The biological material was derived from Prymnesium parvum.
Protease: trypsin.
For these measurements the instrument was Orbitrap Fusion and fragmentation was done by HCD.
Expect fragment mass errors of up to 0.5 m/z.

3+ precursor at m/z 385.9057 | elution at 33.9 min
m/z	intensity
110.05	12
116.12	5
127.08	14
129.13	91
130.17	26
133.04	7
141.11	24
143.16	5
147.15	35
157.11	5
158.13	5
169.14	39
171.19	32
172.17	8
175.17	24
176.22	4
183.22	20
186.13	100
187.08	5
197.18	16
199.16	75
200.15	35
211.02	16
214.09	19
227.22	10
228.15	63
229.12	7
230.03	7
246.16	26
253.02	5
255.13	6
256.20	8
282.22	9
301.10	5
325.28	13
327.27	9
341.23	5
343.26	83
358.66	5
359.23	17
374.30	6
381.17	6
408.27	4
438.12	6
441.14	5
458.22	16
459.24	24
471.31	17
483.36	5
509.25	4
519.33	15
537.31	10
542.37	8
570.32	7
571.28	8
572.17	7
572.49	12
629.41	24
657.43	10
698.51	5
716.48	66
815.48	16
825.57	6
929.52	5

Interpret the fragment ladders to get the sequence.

The precursor m/z of 385.9057 at charge 3+ translates to a neutral mass of 1154.695 Da.

The y series is read from the C-terminus and starts from water plus a proton (19.018):
y1 147.15: +128.13 = K/Q
y2 246.16: +99.01 = V
y3 343.26: +97.10 = P
y4 471.31: +128.05 = K/Q
y5 542.37: +71.06 = A
y6 629.41: +87.04 = S
y7 716.48: +87.07 = S
y8 815.48: +99.00 = V
y9 929.52: +114.04 = N
How far from the last y ion to MH+? 226.18 = perhaps E + P, or L/I + L/I (order unknown)

The b-ion series, read from the N-terminus, with a start of 1.007 (one proton):
b2 227.22: +226.21 = perhaps E + P, or L/I + L/I (order unknown)
b3 341.23: +114.01 = N

Result: <gap 226.21>NVSSA(K/Q)PV(K/Q), incomplete where a mass is shown.

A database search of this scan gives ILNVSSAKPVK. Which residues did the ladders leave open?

- IL: calculated 226.168, observed 226.21
Its calculated mass is 1154.702 Da, and the precursor gives 1154.695.

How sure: 99%
Interpreted peaks: 129.13 y1-H2O, 147.15 y1, 171.19 b3 2+, 199.16 a2, 227.22 b2, 228.15 y2-H2O, 246.16 y2, 255.13 b5-H2O 2+, 325.28 y3-H2O, 341.23 b3, 343.26 y3, 358.66 y7 2+, 408.27 y8 2+, 471.31 y4, 542.37 y5, 629.41 y6, 716.48 y7, 815.48 y8, 929.52 y9